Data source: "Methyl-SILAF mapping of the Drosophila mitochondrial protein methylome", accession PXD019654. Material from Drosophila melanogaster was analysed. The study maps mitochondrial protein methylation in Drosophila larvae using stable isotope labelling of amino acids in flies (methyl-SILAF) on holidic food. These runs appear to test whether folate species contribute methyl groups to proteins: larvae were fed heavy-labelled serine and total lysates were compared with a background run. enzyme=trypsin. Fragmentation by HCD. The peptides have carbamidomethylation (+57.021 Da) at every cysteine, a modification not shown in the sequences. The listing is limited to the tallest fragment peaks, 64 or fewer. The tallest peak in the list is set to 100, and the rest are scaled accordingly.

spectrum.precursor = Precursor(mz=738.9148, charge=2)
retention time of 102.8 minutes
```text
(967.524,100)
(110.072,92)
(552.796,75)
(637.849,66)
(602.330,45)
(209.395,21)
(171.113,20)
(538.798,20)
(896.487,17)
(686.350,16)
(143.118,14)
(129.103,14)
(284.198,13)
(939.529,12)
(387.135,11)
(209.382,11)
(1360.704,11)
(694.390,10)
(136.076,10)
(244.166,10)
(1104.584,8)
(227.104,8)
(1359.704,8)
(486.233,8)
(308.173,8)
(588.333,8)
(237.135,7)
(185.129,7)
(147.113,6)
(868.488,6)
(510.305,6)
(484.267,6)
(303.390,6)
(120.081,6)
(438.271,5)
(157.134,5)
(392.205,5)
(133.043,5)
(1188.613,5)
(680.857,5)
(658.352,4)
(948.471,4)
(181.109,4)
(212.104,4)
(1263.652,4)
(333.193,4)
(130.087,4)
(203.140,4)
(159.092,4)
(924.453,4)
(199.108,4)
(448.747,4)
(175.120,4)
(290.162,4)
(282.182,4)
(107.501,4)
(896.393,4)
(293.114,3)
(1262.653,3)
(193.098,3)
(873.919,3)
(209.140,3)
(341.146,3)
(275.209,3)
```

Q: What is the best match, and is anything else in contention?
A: VRDDSLPLAHVAIA - high

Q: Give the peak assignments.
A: y2 203.140 | y5 510.305 | b4 486.233 | b6 686.350 | b7++ 392.205 | b8 896.487 | b8++ 448.747 | b9 967.524 | b9++ 484.267 | b10 1104.584 | b10++ 552.796 | b11++ 602.330 | b12++ 637.849 | b13++ 694.390 | y2-H2O 185.129 | a6 658.352 | a8 868.488 | a9 939.529 | internal VA-CO 143.118 | internal VA 171.113 | internal HV-CO 209.140 | internal HV 237.135 | internal PLA 282.182 | internal VAI 284.198 | internal AHV 308.173 | imm H 110.072

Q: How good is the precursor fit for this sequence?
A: Theory gives m/z 738.9121; the error is then +3.7 ppm.

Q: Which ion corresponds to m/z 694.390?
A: m/z 694.390 is due to b13++, that is, the first 13 residues (VRDDSLPLAHVAI), charge 2+.